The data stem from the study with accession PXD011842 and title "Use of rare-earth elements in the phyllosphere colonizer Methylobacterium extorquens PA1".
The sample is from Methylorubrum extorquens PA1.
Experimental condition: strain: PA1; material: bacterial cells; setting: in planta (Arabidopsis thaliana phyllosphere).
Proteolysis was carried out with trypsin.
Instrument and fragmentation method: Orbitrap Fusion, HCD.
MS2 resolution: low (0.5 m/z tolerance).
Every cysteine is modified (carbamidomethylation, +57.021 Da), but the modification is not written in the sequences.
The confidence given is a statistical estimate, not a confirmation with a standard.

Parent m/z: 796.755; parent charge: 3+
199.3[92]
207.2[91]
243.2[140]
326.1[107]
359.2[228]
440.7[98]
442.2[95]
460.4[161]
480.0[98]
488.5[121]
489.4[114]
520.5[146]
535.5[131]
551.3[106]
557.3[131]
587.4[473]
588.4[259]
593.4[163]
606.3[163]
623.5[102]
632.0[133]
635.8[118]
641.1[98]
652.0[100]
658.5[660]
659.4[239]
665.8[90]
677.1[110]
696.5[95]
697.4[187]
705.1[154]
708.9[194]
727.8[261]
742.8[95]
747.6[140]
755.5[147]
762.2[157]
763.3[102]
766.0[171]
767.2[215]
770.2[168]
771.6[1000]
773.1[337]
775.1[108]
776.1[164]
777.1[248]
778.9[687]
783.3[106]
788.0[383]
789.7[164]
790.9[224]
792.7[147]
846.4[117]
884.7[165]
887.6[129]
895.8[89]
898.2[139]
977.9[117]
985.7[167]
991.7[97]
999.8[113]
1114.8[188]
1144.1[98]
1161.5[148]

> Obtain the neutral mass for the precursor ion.
Multiplying (m/z − 1.00728) by 3 gives a neutral mass of 2387.243 Da.

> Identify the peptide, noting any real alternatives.
1. SFGSVYYNSGVIETIIAVEAIR, probability 0.99

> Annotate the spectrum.
207.2 a2
488.5 y4
587.4 y5
658.5 y6
659.4 y6 13C
771.6 y7
790.9 prec-18^3
884.7 y8
985.7 y9
1114.8 y10

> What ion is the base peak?
At m/z 771.6: y7, corresponding to the last 7 residues (IAVEAIR), charge 1+.